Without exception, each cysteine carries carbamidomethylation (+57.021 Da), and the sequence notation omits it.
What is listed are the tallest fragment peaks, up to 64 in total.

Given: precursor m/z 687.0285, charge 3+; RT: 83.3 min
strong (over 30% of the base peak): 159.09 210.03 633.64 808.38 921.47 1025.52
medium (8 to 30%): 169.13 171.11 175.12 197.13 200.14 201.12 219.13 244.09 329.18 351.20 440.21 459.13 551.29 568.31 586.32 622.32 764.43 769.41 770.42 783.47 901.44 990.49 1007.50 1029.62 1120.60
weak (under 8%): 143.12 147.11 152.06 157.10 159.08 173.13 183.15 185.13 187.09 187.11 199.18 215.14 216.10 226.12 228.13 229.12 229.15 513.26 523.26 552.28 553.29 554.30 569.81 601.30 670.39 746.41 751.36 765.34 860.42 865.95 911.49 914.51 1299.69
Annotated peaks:
143.12 → int. LG-CO
147.11 → y1
157.10 → int. VG
169.13 → int. PV-CO
171.11 → int. LG
197.13 → int. PV
200.14 → int. NI-CO
201.12 → int. VE-CO
216.10 → a2
228.13 → int. NI
229.12 → int. VE
244.09 → b2
351.20 → y3
440.21 → int. PVEN
513.26 → b9++
523.26 → y5
553.29 → int. PVENI
568.31 → b5-H2O
569.81 → b10++
586.32 → b5
622.32 → y6
751.36 → y7
764.43 → b7-H2O
808.38 → y8
911.49 → b8
921.47 → y9
1025.52 → b9
1120.60 → b10-H2O
Assignment: ENTKIPVENILGEVGDGFK [firm, 99%]
Modified residues: none
Theoretical neutral mass: 2058.0633 Da
Mass error: +0.2 ppm
Cleavages seen: 11 of 18
Source protein: Complex I assembly factor ACAD9, mitochondrial (ACAD9, Q9H845)
Position in protein: 276-294
Neutral mass: 2058.064 Da
Order taken from the database: E1-N2, T3-I5, P6-E8, G15-D16, G17-F18

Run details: Sample from Homo sapiens. Sample details: material: lung tissue; clinical group: lung adenocarcinoma tumor; method: nanoLC-MS/MS, Q Exactive Plus, data-dependent, label-free. Peptide fragmentation: HCD.